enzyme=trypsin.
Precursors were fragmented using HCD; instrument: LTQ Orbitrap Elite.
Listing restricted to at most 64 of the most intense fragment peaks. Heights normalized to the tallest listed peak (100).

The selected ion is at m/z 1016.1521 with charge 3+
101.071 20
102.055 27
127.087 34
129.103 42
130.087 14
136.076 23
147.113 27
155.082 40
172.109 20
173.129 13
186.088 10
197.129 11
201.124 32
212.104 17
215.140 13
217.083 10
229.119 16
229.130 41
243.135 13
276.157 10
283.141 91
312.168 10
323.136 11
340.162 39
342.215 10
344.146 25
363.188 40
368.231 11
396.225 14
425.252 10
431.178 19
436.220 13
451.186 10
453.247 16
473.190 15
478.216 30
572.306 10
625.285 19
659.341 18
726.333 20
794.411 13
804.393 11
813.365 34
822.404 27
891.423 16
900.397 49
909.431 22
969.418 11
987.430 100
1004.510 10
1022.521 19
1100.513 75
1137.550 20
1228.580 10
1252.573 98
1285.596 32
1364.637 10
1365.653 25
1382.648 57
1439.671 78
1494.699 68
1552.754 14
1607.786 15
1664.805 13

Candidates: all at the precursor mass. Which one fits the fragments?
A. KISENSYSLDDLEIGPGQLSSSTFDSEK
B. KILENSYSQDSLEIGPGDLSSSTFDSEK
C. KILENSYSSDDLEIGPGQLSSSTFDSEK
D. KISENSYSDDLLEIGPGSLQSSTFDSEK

Answer: A
Matches among the b and y ions: 27 for A, 11 for B, 23 for C and 23 for D.

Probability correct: 0.99
Labelled peaks:
- 147.11: y1
- 276.16: y2
- 363.19: y3
- 478.22: y4
- 625.29: y5
- 726.33: y6
- 813.37: y7
- 900.40: y8
- 987.43: y9
- 1100.51: y10
- 1228.58: y11
- 1285.60: y12
- 1382.65: y13
- 1439.67: y14
- 1552.75: y15
- 572.31: b5
- 659.34: b6
- 822.40: b7
- 909.43: b8
- 1022.52: b9
- 1137.55: b10
- 1252.57: b11
- 1365.65: b12
- 1494.70: b13
- 1607.79: b14
- 804.39: b14++
- 1664.81: b15
- 129.10: y1-H2O
- 130.09: y1-NH3
- 969.42: y9-H2O
- 1364.64: y13-H2O
- 891.42: b8-H2O
- 1004.51: b9-H2O
- 794.41: a7
- 127.09: int GP-CO
- 155.08: int GP
- 173.13: int IS-CO
- 186.09: int GQ
- 201.12: int IS
- 212.10: int GPG
- 215.14: int LE-CO
- 217.08: int SE
- 229.12: int LD
- 243.14: int LE
- 283.14: int PGQ
- 340.16: int GPGQ
- 344.15: int LDD
- 396.23: int PGQL
- 431.18: int SLDD
- 451.19: int STFD
- 473.19: int DDLE
- 101.07: Imm-Q
- 102.06: Imm-E
- 136.08: Imm-Y